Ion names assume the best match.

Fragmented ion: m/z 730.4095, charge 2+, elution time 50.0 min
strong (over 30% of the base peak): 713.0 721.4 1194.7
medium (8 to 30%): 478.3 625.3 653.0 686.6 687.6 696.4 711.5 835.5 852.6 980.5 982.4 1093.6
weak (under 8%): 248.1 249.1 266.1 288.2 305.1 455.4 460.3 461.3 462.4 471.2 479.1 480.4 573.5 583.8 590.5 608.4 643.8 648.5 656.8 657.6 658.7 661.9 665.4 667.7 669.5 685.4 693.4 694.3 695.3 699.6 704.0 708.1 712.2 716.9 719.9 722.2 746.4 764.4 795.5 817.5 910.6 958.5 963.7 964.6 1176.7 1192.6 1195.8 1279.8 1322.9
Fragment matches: 478.3 is y4, 625.3 is y5, 696.4 is y6, 795.5 is y7, 852.6 is y8, 980.5 is y9, 1093.6 is y10, 1194.7 is y11, 1322.9 is y12, 661.9 is y12 2+, 266.1 is b2, 480.4 is b4, 665.4 is b6, 764.4 is b7, 982.4 is b9, 1192.6 is b11, 1279.8 is b12, 1176.7 is y11-H2O, 653.0 is y12-H2O 2+, 248.1 is b2-H2O, 249.1 is b2-NH3, 746.4 is b7-H2O, 817.5 is b8-H2O, 835.5 is b8 or y8-NH3, 721.4 is parent-H2O 2+, 479.1 is y4 isotope, 1195.8 is y11 isotope
Putative IDs:
* HQTLQGVAFPISR[Label:13C(6)]	99%
Modifications: a heavy SILAC label on R13 | Formula: C59[13C]6H104N20O18 | Calculated monoisotopic mass: 1458.8039 Da | Cleavages seen: 11 of 12 | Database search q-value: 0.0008 | Measured neutral mass: 1458.804 Da | Order not shown by the fragments: P10-I11

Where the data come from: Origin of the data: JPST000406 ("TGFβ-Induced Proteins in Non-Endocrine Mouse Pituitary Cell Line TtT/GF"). This sample is of Mus musculus origin. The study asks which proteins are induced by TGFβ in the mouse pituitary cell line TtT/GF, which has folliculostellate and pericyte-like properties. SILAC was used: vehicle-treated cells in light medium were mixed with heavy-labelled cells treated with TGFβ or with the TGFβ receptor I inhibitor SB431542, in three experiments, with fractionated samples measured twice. The sample: strain: TtT/GF; material: cultured cells; silac mix: vehicle (light) and SB431542 TGFβ receptor I inhibitor (heavy); fraction: fraction 21. Peptides were generated by digestion with trypsin. Spectra from LTQ Orbitrap. Fragment m/z values are accurate only to about 0.5.